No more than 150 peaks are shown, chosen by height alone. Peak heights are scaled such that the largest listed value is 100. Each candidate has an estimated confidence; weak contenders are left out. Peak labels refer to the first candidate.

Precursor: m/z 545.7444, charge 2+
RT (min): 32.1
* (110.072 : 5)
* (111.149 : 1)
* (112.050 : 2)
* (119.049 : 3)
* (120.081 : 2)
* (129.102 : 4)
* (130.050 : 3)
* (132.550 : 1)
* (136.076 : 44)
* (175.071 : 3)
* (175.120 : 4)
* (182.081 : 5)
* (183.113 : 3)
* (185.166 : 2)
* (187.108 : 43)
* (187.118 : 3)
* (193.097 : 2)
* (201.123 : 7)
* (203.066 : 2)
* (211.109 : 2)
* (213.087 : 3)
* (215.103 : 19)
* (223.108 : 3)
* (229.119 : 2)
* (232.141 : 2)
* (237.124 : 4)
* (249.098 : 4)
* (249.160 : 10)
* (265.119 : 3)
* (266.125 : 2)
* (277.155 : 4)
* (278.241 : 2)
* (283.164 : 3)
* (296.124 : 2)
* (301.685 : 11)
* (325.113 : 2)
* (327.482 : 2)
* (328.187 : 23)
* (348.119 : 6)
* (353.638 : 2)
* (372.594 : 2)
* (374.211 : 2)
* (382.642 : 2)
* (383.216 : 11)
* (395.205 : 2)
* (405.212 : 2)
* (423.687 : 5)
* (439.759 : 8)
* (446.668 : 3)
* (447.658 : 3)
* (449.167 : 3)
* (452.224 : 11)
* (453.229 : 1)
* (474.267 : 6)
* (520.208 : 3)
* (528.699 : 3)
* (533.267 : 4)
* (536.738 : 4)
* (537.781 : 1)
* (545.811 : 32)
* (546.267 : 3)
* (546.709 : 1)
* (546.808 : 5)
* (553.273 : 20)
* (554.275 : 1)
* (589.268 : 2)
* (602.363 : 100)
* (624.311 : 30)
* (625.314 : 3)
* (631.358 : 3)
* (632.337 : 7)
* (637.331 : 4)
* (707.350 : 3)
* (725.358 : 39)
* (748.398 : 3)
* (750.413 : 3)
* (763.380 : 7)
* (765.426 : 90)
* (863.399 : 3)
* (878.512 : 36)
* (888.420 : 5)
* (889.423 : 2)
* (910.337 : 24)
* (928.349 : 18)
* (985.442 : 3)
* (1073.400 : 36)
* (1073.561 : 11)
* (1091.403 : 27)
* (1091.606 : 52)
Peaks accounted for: 175.12 (y1), 232.14 (y2), 395.21 (y3), 452.22 (y4), 553.27 (y5), 624.31 (y6), 725.36 (y7), 888.42 (y8), 203.07 (b2), 707.35 (y7-H2O), 348.12 (b3-H2O), 449.17 (b4-H2O), 520.21 (b5-H2O), 175.07 (a2), 536.74 (prec-H2O++), 136.08 (immonium Y), 453.23 (y4 isotope), 554.28 (y5 isotope), 625.31 (y6 isotope), 889.42 (y8 isotope)
Interpretation: DSYTATGYGR 0.99
PTMs: none; Molecular formula: C46H67N13O18; Precursor mass error: +1.4 ppm; Explained intensity: 21%; Bonds covered: 8 of 9; Protein: Transcription factor JunB (JUNB, P17275); Residues: 13-22; Species: Homo sapiens

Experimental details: Source organism: Homo sapiens. Experimental condition: material: primary tumor tissue (colon); clinical group: colorectal adenocarcinoma; extract: HLA class I peptides (W6/32 immunoprecipitation). The peptides went into the measurement without being digested by a protease. What were the spectra measured on? Orbitrap Ascend.